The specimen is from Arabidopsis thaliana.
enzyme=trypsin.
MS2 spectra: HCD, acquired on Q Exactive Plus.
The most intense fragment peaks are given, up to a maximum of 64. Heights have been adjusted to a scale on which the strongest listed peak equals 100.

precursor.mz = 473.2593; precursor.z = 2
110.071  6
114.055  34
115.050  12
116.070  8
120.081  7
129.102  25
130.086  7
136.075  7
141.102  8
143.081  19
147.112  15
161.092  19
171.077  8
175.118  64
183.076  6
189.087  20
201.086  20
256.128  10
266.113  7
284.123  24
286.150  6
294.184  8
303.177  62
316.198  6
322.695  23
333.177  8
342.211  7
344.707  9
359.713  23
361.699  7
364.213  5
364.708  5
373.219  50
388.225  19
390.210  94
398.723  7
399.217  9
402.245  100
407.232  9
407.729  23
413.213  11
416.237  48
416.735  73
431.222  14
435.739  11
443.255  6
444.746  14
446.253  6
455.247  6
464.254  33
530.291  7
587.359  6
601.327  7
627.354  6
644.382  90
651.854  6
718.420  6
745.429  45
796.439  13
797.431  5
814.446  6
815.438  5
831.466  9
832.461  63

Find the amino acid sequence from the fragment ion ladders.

The precursor ion at m/z 473.2593 carries charge 2+, so its neutral mass is 944.504 Da.

Reading the y ions from the C-terminus, with water plus a proton (19.018) as the start:
y1 175.118: +156.100 = R
y2 303.177: +128.059 = Q
y3 402.245: +99.068 = V
y? 644.382: +242.137 = a mass that would fit E + L/I, or K + N
y? 745.429: +101.047 = T
y? 832.461: +87.032 = S
From the end of the y ladder to the whole peptide (MH+): 113.05 = A with the terminal +42.01

The b series is read from the N-terminus and starts from a proton (1.007):
b1 114.055: +113.048 = A with the terminal +42.01
b2 201.086: +87.031 = S

Reading, N- to C-terminus: [Acetyl]-AST{242.137}VQR (unresolved stretches are given as masses).

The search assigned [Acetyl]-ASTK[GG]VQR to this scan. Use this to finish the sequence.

K[GG] accounts for the 242.137 gap (calc. 242.138).
The whole peptide comes to 944.504 Da, against 944.504 measured.

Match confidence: 99%
Fragment ions: 402.245 -> y3, 644.382 -> y4, 416.735 -> y6²⁺, 175.118 -> y1, 832.461 -> y6, 303.177 -> y2, 373.219 -> y5²⁺, 745.429 -> y5, 114.055 -> b1, 464.254 -> parent-H2O²⁺, 284.123 -> b3-H2O, 407.729 -> y6-H2O²⁺, 322.695 -> y4²⁺, 201.086 -> b2, 189.087 -> int ST, 161.092 -> int ST-CO, 431.222 -> int STK[GG], 413.213 -> int STK[GG]-H2O, 171.077 -> int ST-H2O, 342.211 -> int K[GG]V, 530.291 -> int STK[GG]V, 814.446 -> y6-H2O, 183.076 -> b2-H2O, 286.150 -> y2-NH3, 627.354 -> y4-NH3, 364.708 -> y5-NH3²⁺, 815.438 -> y6-NH3, 364.213 -> y5-H2O²⁺